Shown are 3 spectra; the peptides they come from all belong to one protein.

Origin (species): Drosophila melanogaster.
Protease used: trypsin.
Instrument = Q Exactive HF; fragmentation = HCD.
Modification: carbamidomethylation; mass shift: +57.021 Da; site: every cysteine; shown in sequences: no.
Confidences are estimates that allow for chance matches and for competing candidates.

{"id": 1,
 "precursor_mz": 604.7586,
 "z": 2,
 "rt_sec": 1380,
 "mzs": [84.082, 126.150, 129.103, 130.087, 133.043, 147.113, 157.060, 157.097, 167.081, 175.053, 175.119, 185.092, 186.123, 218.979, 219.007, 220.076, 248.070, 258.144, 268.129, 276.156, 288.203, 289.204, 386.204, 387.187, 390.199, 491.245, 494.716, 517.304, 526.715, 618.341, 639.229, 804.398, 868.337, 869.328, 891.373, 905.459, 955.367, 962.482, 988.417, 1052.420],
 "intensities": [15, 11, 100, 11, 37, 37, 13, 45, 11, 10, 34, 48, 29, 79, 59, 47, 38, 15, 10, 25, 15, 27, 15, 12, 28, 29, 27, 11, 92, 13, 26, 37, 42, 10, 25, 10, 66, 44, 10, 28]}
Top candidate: GVPSTQDDM(ox)DK (prob. 99%)
Ion assignments:
| m/z | ion |
|---|---|
| 147.113 | y1 +K |
| 639.229 | y5 |
| 868.337 | y7 +TQ |
| 955.367 | y8 +S |
| 1052.420 | y9 +P |
| 526.715 | y9^2 |
| 157.097 | b2 +GV |
| 130.087 | y1-17 |
| 891.373 | y8-64 |
| 988.417 | y9-64 |
| 494.716 | y9-64^2 |
| 129.103 | a2 |
| 84.082 | imm K-17 |

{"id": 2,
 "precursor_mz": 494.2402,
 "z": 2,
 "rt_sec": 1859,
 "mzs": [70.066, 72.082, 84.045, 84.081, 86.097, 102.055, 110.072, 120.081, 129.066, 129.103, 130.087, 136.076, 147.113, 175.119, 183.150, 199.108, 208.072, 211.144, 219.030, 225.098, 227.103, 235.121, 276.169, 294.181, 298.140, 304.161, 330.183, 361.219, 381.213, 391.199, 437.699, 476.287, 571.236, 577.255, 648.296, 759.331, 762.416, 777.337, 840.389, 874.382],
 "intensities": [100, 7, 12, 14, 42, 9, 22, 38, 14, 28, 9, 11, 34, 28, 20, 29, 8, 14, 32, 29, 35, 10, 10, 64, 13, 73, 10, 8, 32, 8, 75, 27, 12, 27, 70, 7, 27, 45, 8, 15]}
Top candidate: LPEAGTDER (prob. 99%)
Ion assignments:
| m/z | ion |
|---|---|
| 175.119 | y1 +R |
| 304.161 | y2 +E |
| 577.255 | y5 +GTD |
| 648.296 | y6 +A |
| 777.337 | y7 +E |
| 874.382 | y8 +P |
| 437.699 | y8^2 |
| 211.144 | b2 +LP |
| 759.331 | y7-18 |
| 183.150 | a2 |
| 129.066 | int. AG |
| 199.108 | int. PE-28 |
| 227.103 | int. PE |
| 298.140 | int. PEA |
| 571.236 | int. PEAGTD |
| 70.066 | imm P |
| 84.045 | imm E-18 |
| 86.097 | imm L/I |
| 102.055 | imm E |

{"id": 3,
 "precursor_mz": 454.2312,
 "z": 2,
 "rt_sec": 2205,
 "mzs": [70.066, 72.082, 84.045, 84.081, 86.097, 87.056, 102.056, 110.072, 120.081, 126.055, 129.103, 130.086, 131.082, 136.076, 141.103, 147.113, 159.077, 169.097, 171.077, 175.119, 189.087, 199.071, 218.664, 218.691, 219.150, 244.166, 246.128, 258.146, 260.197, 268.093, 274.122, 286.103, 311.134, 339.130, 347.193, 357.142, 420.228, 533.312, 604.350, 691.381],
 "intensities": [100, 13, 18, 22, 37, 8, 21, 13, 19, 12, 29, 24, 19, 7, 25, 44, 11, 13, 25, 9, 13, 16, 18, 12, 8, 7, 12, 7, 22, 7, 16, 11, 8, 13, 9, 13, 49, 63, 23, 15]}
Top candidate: ESSALCLK (prob. 99%)
Ion assignments:
| m/z | ion |
|---|---|
| 147.113 | y1 +K |
| 260.197 | y2 +L |
| 420.228 | y3 +C |
| 533.312 | y4 +L |
| 604.350 | y5 +A |
| 691.381 | y6 +S |
| 129.103 | y1-18 |
| 130.086 | y1-17 |
| 199.071 | b2-18 |
| 286.103 | b3-18 |
| 357.142 | b4-18 |
| 102.056 | a1 |
| 189.087 | a2 |
| 131.082 | int. SA-28 |
| 159.077 | int. SA |
| 246.128 | int. LC-28 |
| 274.122 | int. LC |
| 84.045 | imm E-18 |
| 84.081 | imm K-17 |
| 86.097 | imm L/I |

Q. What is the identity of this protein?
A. LD30155p (lost, Q9VN21).

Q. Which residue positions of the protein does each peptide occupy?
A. ESSALCLK (115-122), LPEAGTDER (365-373), GVPSTQDDMDK (431-441).

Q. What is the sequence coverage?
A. Out of 545 residues, 28; that is 5%.